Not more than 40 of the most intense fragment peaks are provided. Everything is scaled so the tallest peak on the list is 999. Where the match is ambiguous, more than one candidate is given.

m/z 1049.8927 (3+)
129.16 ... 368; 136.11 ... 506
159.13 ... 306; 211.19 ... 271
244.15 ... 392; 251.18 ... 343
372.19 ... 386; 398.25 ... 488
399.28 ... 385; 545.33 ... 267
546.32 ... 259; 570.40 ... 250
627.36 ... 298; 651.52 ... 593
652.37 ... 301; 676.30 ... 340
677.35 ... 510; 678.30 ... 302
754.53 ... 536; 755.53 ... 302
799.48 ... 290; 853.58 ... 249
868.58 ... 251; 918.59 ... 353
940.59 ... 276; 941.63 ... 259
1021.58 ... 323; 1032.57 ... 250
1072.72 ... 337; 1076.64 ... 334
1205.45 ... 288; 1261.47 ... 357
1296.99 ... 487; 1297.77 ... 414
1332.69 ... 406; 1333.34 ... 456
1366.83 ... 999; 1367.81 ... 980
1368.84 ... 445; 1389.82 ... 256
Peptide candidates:
- DQQLAALQQEHLDVIKQLTSTQEALQAK (90%)
PTMs: none
Precursor error: -0.3 ppm
Intensity explained: 21%
Cleavages seen: 7 of 27
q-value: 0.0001
Protein match: Golgin subfamily A member 3 (Golga3, P55937)
Location: 705-732
Protein's organism: Mus musculus
Precursor neutral mass: 3146.656 Da
Ion assignments: 129.16 is y1-18; 244.15 is b2; 372.19 is b3; 627.36 is b6; 868.58 is b8; 1076.64 is y10; 1261.47 is y22^2+; 1296.99 is y23^2+; 1332.69 is y24^2+

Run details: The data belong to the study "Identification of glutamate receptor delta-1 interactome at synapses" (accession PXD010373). Sample source (organism): Mus musculus. The sample: strain: Swiss; material: brain synaptic membrane fraction; time: postnatal day 15; extract: immunoprecipitation, on-bead tryptic digest. The sample was digested using trypsin. Fragment spectra were generated by HCD and measured on Orbitrap Fusion Lumos. Fragment m/z values are accurate only to about 0.5.